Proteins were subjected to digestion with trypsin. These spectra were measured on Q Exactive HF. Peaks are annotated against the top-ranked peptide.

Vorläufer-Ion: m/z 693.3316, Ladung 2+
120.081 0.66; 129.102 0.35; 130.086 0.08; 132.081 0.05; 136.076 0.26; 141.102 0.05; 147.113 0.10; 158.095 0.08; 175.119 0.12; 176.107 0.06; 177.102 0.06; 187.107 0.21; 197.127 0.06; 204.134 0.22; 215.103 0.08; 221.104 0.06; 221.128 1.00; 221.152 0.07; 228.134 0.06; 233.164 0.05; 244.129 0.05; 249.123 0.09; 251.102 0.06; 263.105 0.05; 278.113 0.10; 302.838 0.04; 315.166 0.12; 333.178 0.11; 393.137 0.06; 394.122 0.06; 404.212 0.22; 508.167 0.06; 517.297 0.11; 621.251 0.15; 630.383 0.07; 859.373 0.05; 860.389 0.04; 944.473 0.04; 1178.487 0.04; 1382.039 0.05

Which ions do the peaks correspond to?
147.113 -> y1; 204.134 -> y2; 333.178 -> y3; 404.212 -> y4; 517.297 -> y5; 630.383 -> y6; 249.123 -> b2; 129.102 -> y1-H2O; 130.086 -> y1-NH3; 187.107 -> y2-NH3; 315.166 -> y3-H2O; 221.128 -> a2; 228.134 -> internal NL; 263.105 -> internal FD; 278.113 -> internal YN; 394.122 -> internal DDY; 508.167 -> internal DDYN; 120.081 -> immonium F; 136.076 -> immonium Y

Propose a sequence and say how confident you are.
TFDDYNLIAEGK
Chance of being right: 99%

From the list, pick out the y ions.
y1, y2, y3, y4, y5 and y6.

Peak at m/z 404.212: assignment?
The identity of the m/z 404.212 peak is y4: the last 4 residues (AEGK), charge 1+.

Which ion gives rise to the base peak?
The ion a2 gives the peak at m/z 221.128; it corresponds to the first 2 residues (TF), charge 1+, minus CO.